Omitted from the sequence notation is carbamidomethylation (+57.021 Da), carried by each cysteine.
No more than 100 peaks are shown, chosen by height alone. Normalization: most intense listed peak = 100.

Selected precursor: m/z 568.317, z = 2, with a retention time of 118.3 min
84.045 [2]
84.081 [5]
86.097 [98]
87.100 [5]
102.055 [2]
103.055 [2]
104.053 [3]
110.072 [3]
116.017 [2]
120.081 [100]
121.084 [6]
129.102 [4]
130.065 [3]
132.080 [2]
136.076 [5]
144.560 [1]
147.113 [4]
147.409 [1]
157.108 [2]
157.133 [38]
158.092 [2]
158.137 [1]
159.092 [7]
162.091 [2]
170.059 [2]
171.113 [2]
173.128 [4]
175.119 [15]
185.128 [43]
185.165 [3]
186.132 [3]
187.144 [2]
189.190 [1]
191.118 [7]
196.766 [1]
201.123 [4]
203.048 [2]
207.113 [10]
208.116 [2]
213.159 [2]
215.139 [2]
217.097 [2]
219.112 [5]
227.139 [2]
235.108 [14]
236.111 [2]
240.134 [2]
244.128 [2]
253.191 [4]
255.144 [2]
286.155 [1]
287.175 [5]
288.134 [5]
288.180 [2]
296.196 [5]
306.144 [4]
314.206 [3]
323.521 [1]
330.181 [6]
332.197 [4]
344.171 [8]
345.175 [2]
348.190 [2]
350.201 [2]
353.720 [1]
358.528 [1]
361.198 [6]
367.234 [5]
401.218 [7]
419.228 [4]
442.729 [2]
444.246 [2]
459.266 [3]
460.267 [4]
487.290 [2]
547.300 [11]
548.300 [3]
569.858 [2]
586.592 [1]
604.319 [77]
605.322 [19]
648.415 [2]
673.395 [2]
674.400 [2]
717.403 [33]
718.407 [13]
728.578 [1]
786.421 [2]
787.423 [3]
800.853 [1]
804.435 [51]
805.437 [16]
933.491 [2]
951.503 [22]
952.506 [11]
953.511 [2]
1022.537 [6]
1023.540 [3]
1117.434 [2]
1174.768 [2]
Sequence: LAFSLGSVWR 99%
Mods: none | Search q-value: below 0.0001 | Measured neutral mass: 1134.619 Da | Order not fixed by the main ion series: none
Peak annotations: [(86.097, "imm L/I"), (87.100, "imm L/I M+1"), (120.081, "imm F"), (121.084, "imm F M+1"), (157.108, "y1-H2O"), (157.133, "a2"), (158.092, "y1-NH3"), (158.137, "a2 M+1"), (159.092, "imm W"), (171.113, "internal LG"), (173.128, "internal SL-CO"), (175.119, "y1"), (185.128, "b2"), (186.132, "b2 M+1"), (191.118, "internal AF-CO"), (201.123, "internal SL"), (207.113, "internal FS-CO"), (208.116, "internal FS-CO M+1"), (217.097, "internal FS-H2O"), (219.112, "internal AF"), (235.108, "internal FS"), (236.111, "internal FS M+1"), (244.128, "internal GSV"), (286.155, "internal VW"), (288.134, "internal AFS-H2O"), (306.144, "internal AFS"), (330.181, "internal FSL-H2O"), (332.197, "b3"), (344.171, "y2-NH3"), (345.175, "internal SLGS"), (348.190, "internal FSL"), (350.201, "y6-H2O^2"), (361.198, "y2"), (401.218, "b4-H2O"), (419.228, "b4"), (460.267, "y3"), (547.300, "y4"), (548.300, "y4 M+1"), (604.319, "y5"), (605.322, "y5 M+1"), (717.403, "y6"), (718.407, "y6 M+1"), (786.421, "y7-H2O"), (804.435, "y7"), (805.437, "y7 M+1"), (933.491, "y8-H2O"), (951.503, "y8"), (952.506, "y8 M+1"), (953.511, "y8 M+2"), (1022.537, "y9"), (1023.540, "y9 M+1")]

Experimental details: Taxonomy: Dicentrarchus labrax. Experimental condition: material: liver; time: 85 days of feeding. Enzyme used for proteolysis: trypsin. Measurements were performed with Q Exactive as the instrument.